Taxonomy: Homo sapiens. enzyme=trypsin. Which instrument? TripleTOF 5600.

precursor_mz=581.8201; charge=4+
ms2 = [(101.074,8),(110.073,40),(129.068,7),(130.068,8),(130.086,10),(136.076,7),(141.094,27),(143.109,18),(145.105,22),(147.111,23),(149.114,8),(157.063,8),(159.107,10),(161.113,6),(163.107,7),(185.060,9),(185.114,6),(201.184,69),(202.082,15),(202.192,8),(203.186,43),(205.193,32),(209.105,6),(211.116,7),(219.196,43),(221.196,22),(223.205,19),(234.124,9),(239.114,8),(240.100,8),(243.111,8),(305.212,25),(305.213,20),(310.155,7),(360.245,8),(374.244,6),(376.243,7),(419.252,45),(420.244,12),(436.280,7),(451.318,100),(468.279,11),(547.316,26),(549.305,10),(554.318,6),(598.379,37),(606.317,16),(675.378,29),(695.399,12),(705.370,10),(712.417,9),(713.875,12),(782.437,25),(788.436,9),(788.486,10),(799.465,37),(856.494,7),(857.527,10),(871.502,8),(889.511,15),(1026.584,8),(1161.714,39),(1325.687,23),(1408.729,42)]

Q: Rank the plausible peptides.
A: (+304.21)-NQQITHANNTVSNFK(+304.21)
Confidence: secure

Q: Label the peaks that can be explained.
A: 110.073 [H immonium], 202.082 [SN internal], 209.105 [HA internal], 239.114 [TH internal], 305.213 [tag ion], 419.252 [b1], 451.318 [y1], 547.316 [b2], 549.305 [b7(2+)], 598.379 [y2], 606.317 [b8(2+)], 675.378 [b3], 695.399 [y3-NH3], 705.370 [b10-NH3(2+)], 712.417 [y3], 713.875 [b10(2+)], 782.437 [y4-NH3], 799.465 [y4], 871.502 [b5-H2O], 889.511 [b5], 1325.687 [b9], 1408.729 [b10-H2O]

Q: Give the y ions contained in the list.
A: y1, y2, y3 and y4.